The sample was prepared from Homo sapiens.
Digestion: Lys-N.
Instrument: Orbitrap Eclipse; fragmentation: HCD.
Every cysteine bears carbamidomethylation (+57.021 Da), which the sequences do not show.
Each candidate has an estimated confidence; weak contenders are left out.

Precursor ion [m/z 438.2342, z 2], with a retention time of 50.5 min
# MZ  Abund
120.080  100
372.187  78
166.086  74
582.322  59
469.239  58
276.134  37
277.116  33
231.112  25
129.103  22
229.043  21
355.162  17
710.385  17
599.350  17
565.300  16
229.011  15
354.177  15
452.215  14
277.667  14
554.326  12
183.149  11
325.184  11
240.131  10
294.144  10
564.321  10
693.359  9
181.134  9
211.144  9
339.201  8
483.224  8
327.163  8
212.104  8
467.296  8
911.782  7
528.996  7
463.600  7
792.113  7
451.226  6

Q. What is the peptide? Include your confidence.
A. KENPLQF
Estimated confidence: 98%

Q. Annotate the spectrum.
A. 120.080 [F immonium], 166.086 [y1], 183.149 [PL-CO internal], 211.144 [PL internal], 212.104 [NP internal], 240.131 [b2-H2O], 276.134 [y2-H2O], 277.116 [y2-NH3], 294.144 [y2], 325.184 [NPL internal], 339.201 [PLQ internal], 354.177 [b3-H2O], 355.162 [b3-NH3], 372.187 [b3], 451.226 [b4-H2O], 452.215 [b4-NH3], 469.239 [b4], 554.326 [a5], 565.300 [b5-NH3], 582.322 [b5], 693.359 [b6-NH3], 710.385 [b6]

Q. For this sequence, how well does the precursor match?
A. Error -1.2 ppm vs. calculated m/z 438.2347.

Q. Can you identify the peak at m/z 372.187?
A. m/z 372.187 is identified as b3, representing the first 3 residues (KEN), charge 1+.